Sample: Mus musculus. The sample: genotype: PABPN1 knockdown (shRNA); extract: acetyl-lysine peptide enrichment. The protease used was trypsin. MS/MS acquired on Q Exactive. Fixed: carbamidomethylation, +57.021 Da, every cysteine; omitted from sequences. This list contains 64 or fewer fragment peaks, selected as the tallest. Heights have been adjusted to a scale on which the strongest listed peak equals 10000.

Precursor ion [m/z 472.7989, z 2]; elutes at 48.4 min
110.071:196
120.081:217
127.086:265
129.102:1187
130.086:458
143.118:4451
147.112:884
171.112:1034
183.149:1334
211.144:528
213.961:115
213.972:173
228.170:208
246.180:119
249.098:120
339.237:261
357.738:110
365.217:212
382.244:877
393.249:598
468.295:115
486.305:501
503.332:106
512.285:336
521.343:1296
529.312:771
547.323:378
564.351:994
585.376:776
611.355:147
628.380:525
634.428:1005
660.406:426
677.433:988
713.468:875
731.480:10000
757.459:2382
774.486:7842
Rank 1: AVPLK(carb)FVK
ID confidence: probable
Calculated monoisotopic mass: 943.5855 Da; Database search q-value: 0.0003; Protein: Titin (Ttn, A2ASS6); Residues: 12901-12908; Precursor neutral mass: 943.583 Da; Order not shown by the fragments: A1-V2
Ion assignments: 120.081 (imm F), 129.102 (y1-H2O), 130.086 (y1-NH3), 143.118 (a2), 147.112 (y1), 171.112 (b2), 183.149 (int PL-CO), 211.144 (int PL), 228.170 (y2-H2O), 246.180 (y2), 382.244 (int PLK(carb)), 393.249 (y3), 529.312 (int PLK(carb)F), 547.323 (y4-NH3), 564.351 (y4), 628.380 (int PLK(carb)FV), 660.406 (y5-NH3), 677.433 (y5), 757.459 (y6-NH3), 774.486 (y6)